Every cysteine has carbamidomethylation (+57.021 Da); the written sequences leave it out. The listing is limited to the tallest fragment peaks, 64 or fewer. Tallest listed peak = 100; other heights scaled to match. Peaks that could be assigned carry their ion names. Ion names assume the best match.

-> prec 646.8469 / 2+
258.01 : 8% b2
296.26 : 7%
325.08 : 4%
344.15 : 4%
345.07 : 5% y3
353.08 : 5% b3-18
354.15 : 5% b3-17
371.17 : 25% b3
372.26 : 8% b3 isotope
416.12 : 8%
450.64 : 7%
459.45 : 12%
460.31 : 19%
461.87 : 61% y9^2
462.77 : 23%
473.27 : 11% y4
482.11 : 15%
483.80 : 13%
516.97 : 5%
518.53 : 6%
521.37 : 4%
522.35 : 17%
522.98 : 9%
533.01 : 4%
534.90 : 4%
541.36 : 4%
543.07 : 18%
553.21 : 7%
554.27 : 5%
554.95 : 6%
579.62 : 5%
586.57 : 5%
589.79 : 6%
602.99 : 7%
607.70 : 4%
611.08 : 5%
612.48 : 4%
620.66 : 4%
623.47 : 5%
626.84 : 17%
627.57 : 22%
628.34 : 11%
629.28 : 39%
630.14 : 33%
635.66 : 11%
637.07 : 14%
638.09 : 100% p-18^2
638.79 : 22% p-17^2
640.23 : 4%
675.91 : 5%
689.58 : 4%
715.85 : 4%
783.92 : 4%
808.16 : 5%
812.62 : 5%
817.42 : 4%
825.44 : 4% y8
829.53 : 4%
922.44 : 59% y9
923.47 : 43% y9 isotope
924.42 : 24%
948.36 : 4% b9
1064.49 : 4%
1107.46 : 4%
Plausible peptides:
1) QEIPPTPGQPTK [95%]
Chemical formula: C57H93N15O19
Calculated mass: 1291.6772 Da
Error: +1.6 ppm
Share of listed intensity explained: 43%
Bond coverage: 5 of 11
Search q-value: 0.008
Neutral mass: 1291.679 Da
Residues the ladder does not order: Q1-E2, P5-G8, P10-K12

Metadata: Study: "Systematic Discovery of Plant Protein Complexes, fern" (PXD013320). Species sampled: Ceratopteris richardii. Experimental condition: run type: fraction series; material: frond extract; extract: native extract, size exclusion chromatography. Digestion was done with trypsin. Instrument: Orbitrap Fusion. Fragment tolerance: 0.5 m/z.